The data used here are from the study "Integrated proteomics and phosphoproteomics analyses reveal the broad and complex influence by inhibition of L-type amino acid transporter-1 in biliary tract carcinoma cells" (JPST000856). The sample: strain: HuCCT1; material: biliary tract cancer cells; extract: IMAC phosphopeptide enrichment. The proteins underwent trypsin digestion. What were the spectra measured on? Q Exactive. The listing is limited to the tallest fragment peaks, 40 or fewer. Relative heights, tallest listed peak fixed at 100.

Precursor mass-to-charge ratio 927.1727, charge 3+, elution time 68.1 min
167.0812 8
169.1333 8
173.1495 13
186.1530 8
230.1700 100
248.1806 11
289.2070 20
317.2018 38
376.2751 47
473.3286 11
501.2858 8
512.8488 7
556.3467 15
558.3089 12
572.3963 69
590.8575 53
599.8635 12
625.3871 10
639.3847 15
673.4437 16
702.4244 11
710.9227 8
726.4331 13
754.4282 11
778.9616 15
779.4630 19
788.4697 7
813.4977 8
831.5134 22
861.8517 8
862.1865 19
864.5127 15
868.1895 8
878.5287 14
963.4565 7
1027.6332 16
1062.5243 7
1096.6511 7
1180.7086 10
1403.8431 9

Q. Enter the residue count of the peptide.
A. Length: 20 residues.

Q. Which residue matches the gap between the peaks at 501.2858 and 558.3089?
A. Difference 57.0231, in line with glycine (G) (residue mass 57.0215).

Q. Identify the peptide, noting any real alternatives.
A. [+229.1629]-SPSGPVK[+229.1629]S[+79.9663]PPLS[+79.9663]PVGTTPVK[+229.1629]
Confidence: 99%
Alternatives: none

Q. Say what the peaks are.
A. y1 (376.2751); y3 (572.3963); y4 (673.4437); y6 (831.5134); y8 (1027.6332); b1 (317.2018); b3 (501.2858); b4 (558.3089); b6 (754.4282); b7++ (556.3467); y6-H2O (813.4977); y9-H3PO4 (1096.6511); y12-H3PO4 (1403.8431); y12-H3PO4++ (702.4244); b8-H3PO4 (1180.7086); b8-H3PO4++ (590.8575); b9-H3PO4++ (639.3847); a1 (289.2070); a6 (726.4331); intact tag (230.1700)

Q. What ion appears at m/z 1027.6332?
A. You are looking at y8 at m/z 1027.6332, which corresponds to the last 8 residues (PVGTTPVK), charge 1+.